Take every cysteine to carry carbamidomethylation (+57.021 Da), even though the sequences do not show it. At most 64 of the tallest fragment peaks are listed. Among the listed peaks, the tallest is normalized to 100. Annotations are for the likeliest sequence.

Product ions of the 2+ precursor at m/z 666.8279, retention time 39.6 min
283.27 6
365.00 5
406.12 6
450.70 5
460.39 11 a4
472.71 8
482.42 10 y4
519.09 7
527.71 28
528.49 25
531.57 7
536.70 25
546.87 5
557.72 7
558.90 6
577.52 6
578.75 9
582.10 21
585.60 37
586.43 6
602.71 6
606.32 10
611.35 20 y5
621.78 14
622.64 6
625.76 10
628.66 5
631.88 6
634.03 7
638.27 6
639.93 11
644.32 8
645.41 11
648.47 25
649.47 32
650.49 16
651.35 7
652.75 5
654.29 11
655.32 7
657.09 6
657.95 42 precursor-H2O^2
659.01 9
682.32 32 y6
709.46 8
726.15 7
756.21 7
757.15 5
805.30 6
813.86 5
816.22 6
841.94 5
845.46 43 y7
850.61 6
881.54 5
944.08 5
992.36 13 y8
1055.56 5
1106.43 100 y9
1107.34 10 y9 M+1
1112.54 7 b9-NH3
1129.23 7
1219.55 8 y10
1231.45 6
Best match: IINFYAEDYGK
ID confidence: 99%
Next best: none
Molecular formula: C63H89N13O19; Share of listed intensity explained: 36%; Backbone bonds with an ion: 7 of 10; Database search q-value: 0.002; Neutral mass: 1331.641 Da

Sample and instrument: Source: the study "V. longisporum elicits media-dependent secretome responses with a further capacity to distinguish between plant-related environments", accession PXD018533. Organism(s): Verticillium longisporum. The sample: strain: Vl43; material: culture supernatant (exoproteome); medium: simulated xylem medium; time: 4 days in test medium after 4 days pre-culture. Proteins were cut into peptides with trypsin. The measurements used LTQ Orbitrap Velos as the mass spectrometer and CID for fragmentation. Fragments were measured at unit resolution, so match them within 0.5 m/z.